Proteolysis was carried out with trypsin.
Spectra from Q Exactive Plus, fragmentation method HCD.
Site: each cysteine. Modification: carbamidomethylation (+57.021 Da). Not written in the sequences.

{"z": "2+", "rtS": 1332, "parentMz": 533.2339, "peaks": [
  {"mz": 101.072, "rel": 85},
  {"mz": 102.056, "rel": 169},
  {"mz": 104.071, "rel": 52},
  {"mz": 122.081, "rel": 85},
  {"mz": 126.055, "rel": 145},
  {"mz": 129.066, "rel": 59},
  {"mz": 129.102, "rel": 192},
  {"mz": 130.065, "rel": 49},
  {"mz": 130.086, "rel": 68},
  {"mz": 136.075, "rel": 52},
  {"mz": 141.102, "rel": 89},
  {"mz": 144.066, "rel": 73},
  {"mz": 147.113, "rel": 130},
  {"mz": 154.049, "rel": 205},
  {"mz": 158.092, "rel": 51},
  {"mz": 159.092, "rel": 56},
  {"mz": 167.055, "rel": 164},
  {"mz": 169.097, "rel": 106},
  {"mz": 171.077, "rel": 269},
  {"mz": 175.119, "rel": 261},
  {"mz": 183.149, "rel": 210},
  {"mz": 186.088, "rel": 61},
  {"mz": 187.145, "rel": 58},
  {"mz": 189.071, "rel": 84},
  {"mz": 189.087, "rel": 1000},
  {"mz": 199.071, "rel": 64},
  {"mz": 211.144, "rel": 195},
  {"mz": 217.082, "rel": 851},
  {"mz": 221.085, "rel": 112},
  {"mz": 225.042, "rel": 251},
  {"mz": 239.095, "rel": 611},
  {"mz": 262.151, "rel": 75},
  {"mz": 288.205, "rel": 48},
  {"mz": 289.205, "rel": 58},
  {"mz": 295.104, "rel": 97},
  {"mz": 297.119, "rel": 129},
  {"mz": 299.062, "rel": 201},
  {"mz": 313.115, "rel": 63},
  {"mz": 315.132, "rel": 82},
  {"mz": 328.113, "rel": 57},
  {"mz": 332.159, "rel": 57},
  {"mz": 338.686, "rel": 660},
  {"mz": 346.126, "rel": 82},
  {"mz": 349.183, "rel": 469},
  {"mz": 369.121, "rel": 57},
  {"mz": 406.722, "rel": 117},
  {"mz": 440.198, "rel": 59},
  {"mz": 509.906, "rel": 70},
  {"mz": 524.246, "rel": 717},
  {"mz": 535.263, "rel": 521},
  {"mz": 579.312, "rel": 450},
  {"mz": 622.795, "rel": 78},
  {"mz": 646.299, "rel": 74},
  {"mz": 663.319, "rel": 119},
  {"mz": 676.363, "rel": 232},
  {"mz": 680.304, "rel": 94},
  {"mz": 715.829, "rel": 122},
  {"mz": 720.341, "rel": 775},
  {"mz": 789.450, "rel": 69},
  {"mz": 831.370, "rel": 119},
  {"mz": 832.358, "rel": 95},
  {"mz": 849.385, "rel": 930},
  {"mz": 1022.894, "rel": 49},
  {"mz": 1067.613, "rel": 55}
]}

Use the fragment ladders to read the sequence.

The neutral mass calculated from the precursor m/z 533.2339 and charge 2+ is 1064.453 Da.

y ladder, read from the C-terminal end, beginning with water plus a proton (19.018):
y1 175.119: +156.101 = R
y2 262.151: +87.032 = S
y3 349.183: +87.032 = S
y4 535.263: +186.080 = W
y5 663.319: +128.056 = Q
y6 720.341: +57.022 = G
y7 849.385: +129.044 = E
From the last y ion to the whole peptide (MH+): 216.08 = perhaps D + T, or E + S (order unknown)

b ladder as read from the N-terminus, with a proton (1.007) as the base:
b2 217.082: +216.075 = perhaps D + T, or E + S (order unknown)
b3 346.126: +129.044 = E

The steps fix [gap 216.075]EGQWSSR, where a mass stands for residues that they leave open.

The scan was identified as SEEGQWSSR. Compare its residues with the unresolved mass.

216.075 = SE (calculated 216.075)
Calculated mass 1064.452 Da; observed 1064.453 Da.

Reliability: 99%
Labelled peaks: imm(Q) 101.072 | imm(E) 102.056 | y_1-NH3 158.092 | imm(W) 159.092 | y_1 175.119 | int GQ 186.088 | a_2 189.087 | b_2-H2O 199.071 | b_2 217.082 | y_2 262.151 | int EGQ-H2O 297.119 | int EGQ 315.132 | b_3-H2O 328.113 | b_3 346.126 | y_3 349.183 | y_4 535.263 | y_5-NH3 646.299 | y_5 663.319 | y_6 720.341 | y_7-H2O 831.370 | y_7-NH3 832.358 | y_7 849.385